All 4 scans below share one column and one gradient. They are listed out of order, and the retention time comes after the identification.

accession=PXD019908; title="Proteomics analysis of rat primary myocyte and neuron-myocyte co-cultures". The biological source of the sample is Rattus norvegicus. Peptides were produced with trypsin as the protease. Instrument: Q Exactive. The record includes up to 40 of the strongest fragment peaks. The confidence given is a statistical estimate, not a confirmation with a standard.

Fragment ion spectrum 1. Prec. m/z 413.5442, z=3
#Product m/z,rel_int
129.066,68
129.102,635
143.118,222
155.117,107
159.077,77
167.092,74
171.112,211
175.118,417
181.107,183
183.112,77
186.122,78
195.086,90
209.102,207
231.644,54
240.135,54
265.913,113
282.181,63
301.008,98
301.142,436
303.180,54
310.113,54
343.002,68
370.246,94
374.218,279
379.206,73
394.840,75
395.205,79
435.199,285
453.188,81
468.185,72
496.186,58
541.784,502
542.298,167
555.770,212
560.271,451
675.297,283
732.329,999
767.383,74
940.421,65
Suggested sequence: KAVAHGDGEAQR
Assignment confidence: 99%
Fragment matches: 143.118 internal-AV-CO | 167.092 internal-HG-CO | 171.112 internal-AV | 175.118 y1 | 183.112 b2-NH3 | 195.086 internal-HG | 209.102 internal-AH | 282.181 b3-NH3 | 303.180 y2 | 310.113 internal-HGD | 370.246 b4 | 374.218 y3 | 435.199 y8++ | 555.770 y11++ | 560.271 y5 | 675.297 y6 | 732.329 y7 | 940.421 y9
RT: 16.8 min

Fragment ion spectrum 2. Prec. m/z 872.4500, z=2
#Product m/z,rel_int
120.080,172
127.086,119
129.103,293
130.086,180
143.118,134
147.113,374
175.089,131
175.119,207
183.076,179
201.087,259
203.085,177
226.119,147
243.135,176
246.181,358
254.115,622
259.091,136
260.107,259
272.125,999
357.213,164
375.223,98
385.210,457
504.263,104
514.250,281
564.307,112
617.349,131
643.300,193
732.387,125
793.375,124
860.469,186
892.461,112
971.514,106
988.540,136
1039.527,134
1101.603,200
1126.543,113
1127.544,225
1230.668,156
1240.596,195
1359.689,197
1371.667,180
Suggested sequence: (+42.01)-ASALEELQKDLEEVK
Assignment confidence: 99%
Fragment matches: 129.103 y1-H2O | 130.086 y1-NH3 | 147.113 y1 | 183.076 b2-H2O | 201.087 b2 | 243.135 internal-LE | 246.181 y2 | 254.115 b3-H2O | 259.091 internal-EE | 272.125 b3 | 357.213 y3-H2O | 375.223 y3 | 385.210 b4 | 504.263 y4 | 514.250 b5 | 617.349 y5 | 643.300 b6 | 732.387 y6 | 860.469 y7 | 971.514 y8-NH3 | 988.540 y8 | 1101.603 y9 | 1127.544 b10 | 1230.668 y10 | 1359.689 y11
RT: 119.4 min

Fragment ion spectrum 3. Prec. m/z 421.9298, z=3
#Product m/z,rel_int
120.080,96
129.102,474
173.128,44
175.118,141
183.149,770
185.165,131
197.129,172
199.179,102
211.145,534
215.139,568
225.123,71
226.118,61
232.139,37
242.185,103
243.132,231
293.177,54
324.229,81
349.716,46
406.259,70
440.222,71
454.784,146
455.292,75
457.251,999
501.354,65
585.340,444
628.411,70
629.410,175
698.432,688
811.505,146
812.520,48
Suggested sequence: ELLPIIKPQGR
Assignment confidence: 99%
Fragment matches: 175.118 y1 | 183.149 internal-LP-CO | 211.145 internal-LP | 215.139 a2 | 225.123 b2-H2O | 226.118 internal-PQ | 232.139 y2 | 242.185 internal-IK | 243.132 b2 | 293.177 y5++ | 324.229 internal-LLP | 349.716 y6++ | 406.259 y7++ | 440.222 y4-NH3 | 454.784 y8++ | 457.251 y4 | 585.340 y5 | 698.432 y6 | 811.505 y7
RT: 75.4 min

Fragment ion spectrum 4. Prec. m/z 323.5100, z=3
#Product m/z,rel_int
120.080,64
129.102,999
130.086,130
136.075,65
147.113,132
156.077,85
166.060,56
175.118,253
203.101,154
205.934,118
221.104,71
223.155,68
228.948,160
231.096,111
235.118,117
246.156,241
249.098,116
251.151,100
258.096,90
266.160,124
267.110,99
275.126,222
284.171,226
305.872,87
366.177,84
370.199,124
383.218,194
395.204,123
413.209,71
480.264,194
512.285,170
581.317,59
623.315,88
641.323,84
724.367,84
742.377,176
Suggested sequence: HHLTPHAR
Assignment confidence: 99%
Fragment matches: 175.118 y1 | 246.156 y2 | 275.126 b2 | 370.199 b3-H2O | 383.218 y3 | 480.264 y4 | 581.317 y5
RT: 19.4 min